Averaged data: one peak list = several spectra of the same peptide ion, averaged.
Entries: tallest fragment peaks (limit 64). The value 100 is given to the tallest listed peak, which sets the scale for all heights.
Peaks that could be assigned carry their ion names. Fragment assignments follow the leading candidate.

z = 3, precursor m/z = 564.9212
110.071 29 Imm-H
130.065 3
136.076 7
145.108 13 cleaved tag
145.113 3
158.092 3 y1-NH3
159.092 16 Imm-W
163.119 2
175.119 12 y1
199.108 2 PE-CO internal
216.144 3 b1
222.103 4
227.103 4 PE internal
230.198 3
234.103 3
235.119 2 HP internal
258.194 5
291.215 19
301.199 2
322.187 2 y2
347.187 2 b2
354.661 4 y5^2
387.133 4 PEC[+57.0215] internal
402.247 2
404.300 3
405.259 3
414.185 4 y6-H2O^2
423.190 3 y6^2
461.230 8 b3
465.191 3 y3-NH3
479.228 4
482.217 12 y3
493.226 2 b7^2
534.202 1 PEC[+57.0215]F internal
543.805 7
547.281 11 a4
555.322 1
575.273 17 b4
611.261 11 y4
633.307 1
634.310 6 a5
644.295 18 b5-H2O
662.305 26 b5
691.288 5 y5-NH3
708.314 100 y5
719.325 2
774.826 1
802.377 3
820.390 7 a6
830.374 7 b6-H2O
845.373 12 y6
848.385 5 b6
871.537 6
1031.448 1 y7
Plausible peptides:
#1 [+144.1021]-AMNNSWHPEC[+57.0215]FR, probability 0.99
Chemical formula: C70[13C]3H105N22[15N]O20S2
Monoisotopic mass: 1691.7419 Da
Share of listed intensity explained: 81%
Bond coverage: 11 of 11
Residues whose order the peaks leave open: none

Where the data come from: Species sampled: Plasmodium falciparum. Fragmentation was done with HCD.